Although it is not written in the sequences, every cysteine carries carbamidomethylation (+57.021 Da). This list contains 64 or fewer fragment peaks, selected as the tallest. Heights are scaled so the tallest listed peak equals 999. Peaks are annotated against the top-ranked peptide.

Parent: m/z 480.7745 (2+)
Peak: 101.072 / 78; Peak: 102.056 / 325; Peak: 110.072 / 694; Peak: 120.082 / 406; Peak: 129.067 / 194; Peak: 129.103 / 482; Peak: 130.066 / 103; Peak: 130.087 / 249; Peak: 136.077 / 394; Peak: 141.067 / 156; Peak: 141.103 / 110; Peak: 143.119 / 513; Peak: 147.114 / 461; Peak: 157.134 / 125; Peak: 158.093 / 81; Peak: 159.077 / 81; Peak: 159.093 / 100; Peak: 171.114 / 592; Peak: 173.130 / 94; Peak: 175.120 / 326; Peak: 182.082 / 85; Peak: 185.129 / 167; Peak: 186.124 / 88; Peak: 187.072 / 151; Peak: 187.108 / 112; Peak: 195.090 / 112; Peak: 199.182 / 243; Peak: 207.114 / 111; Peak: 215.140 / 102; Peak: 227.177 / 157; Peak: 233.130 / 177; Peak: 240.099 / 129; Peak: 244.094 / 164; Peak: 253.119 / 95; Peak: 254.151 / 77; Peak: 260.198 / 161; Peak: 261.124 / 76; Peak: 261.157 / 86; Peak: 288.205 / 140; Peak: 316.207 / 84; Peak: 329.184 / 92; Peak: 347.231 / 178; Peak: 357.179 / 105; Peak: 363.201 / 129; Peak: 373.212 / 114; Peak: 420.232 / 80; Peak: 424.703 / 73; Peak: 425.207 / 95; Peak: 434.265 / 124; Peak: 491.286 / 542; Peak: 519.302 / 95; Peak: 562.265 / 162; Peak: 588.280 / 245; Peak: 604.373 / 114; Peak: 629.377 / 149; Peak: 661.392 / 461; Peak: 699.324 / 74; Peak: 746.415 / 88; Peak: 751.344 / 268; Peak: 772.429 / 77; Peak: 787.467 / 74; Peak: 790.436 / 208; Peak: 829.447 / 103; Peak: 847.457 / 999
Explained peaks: 147.114 is y(1) +K, 260.198 is y(2) +L, 347.231 is y(3) +S, 434.265 is y(4) +S, 491.286 is y(5) +G, 604.373 is y(6) +I, 661.392 is y(7) +G, 790.436 is y(8) +E, 847.457 is y(9) +G, 171.114 is b(2) +IG, 357.179 is b(4) +EG, 129.103 is y(1)-H2O, 130.087 is y(1)-NH3, 772.429 is y(8)-H2O, 829.447 is y(9)-H2O, 143.119 is a(2), 329.184 is a(4), 244.094 is int GEG, 102.056 is imm. E
ID: IGEGIGSSLK
ID confidence: 0.99
Molecular formula: C41H73N11O15 | Precursor error: +5.9 ppm | Cleavages seen: 9 of 9 | From protein: Mitochondrial 54S ribosomal protein YmL3 (MRPL3, Q5A798) | Location: 346-355 | Neutral mass: 959.534 Da | Residues whose order the peaks leave open: none

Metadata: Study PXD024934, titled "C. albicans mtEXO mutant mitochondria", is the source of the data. Species of origin: Candida albicans. Recorded for this sample: material: isolated mitochondria; extract: FASP trypsin digest. Cleavage enzyme: trypsin. Acquired on LTQ Orbitrap Elite with HCD.